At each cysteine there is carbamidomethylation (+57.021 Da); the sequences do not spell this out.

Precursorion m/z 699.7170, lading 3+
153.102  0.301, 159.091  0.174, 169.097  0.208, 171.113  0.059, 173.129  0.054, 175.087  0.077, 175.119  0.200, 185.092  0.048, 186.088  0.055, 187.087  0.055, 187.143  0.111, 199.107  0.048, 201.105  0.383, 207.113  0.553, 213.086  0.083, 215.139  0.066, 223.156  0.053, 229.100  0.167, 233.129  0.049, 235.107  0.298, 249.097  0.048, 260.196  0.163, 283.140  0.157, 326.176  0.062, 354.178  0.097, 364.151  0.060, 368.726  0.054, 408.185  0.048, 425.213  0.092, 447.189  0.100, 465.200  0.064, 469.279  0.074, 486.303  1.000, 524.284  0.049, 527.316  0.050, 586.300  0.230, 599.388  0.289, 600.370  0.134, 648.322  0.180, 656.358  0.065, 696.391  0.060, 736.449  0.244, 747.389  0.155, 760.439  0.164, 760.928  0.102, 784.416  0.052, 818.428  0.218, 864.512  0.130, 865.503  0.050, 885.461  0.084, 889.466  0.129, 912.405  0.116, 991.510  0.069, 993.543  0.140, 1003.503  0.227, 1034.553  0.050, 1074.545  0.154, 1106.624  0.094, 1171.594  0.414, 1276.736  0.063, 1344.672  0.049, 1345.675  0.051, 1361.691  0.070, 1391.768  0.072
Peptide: AYETIKDGLLEQHIPTIR, probability 99%
Matched intensity: 46%; Observed mass: 2096.129 Da; Cleavage: one end was not made by the enzyme
Peaks accounted for:
153.102  0.301 (?), 159.091  0.174 (?), 169.097  0.208 (?), 171.113  0.059 (internal GL), 173.129  0.054 (?), 175.087  0.077 (?), 175.119  0.200 (y1), 185.092  0.048 (?), 186.088  0.055 (?), 187.087  0.055 (?), 187.143  0.111 (internal TI-CO), 199.107  0.048 (internal PT), 201.105  0.383 (?), 207.113  0.553 (a2), 213.086  0.083 (?), 215.139  0.066 (internal TI), 223.156  0.053 (?), 229.100  0.167 (?), 233.129  0.049 (?), 235.107  0.298 (b2), 249.097  0.048 (?), 260.196  0.163 (?), 283.140  0.157 (?), 326.176  0.062 (?), 354.178  0.097 (?), 364.151  0.060 (b3), 368.726  0.054 (y6++), 408.185  0.048 (?), 425.213  0.092 (?), 447.189  0.100 (b4-H2O), 465.200  0.064 (b4), 469.279  0.074 (y4-NH3), 486.303  1.000 (y4), 524.284  0.049 (?), 527.316  0.050 (?), 586.300  0.230 (?), 599.388  0.289 (y5), 600.370  0.134 (?), 648.322  0.180 (?), 656.358  0.065 (?), 696.391  0.060 (y12++), 736.449  0.244 (y6), 747.389  0.155 (?), 760.439  0.164 (y13++), 760.928  0.102 (?), 784.416  0.052 (?), 818.428  0.218 (?), 864.512  0.130 (y7), 865.503  0.050 (?), 885.461  0.084 (?), 889.466  0.129 (?), 912.405  0.116 (?), 991.510  0.069 (b9), 993.543  0.140 (y8), 1003.503  0.227 (?), 1034.553  0.050 (?), 1074.545  0.154 (?), 1106.624  0.094 (y9), 1171.594  0.414 (?), 1276.736  0.063 (y11), 1344.672  0.049 (b12-NH3), 1345.675  0.051 (b12-NH3 isotope), 1361.691  0.070 (b12), 1391.768  0.072 (y12)

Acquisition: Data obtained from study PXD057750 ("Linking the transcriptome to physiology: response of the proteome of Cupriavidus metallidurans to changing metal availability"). Origin (species): Cupriavidus metallidurans CH34. Recorded for this sample: medium: Tris-buffered mineral salt medium with sodium gluconate. Digestion was done with trypsin. Instrument = Orbitrap Exploris 480; fragmentation = HCD.